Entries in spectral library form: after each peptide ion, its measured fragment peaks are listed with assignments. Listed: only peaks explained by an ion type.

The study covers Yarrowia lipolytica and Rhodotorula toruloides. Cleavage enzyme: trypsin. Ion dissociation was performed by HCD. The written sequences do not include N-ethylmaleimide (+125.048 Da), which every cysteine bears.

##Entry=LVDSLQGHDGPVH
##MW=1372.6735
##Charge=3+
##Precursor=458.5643
#mz	abundance	assignment
110.07	287	Imm-H
156.08	844	y1
185.16	1000	a2
213.16	201	b2
409.22	285	y4
415.18	134	y8-NH3²⁺
423.70	96	y8²⁺
480.24	143	y9²⁺
523.75	263	y10²⁺
524.25	170	y5
572.26	141	y11-H2O²⁺
581.27	765	y11²⁺
630.80	238	y12²⁺
661.30	138	y6
718.33	516	y7
829.36	223	y8-NH3
846.39	131	y8
How sure: almost certain, 99%

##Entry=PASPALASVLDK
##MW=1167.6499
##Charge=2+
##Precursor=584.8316
#mz	abundance	assignment
141.10	310	a2
147.11	50	y1
169.10	591	b2
185.09	34	internal SP
238.12	90	b3-H2O
256.13	666	b3
262.14	89	y2
282.18	32	internal PAL
375.22	54	y3
424.22	38	b5
440.25	37	internal PALAS
457.27	249	y9²⁺
491.78	316	y10-H2O²⁺
500.79	272	y10²⁺
537.30	40	b6
561.32	98	y5
575.83	232	parent-H2O²⁺
608.34	65	b7
632.36	199	y6
745.45	198	y7
816.48	140	y8
913.53	1000	y9
1000.56	766	y10
1071.60	306	y11
How sure: almost certain, 99%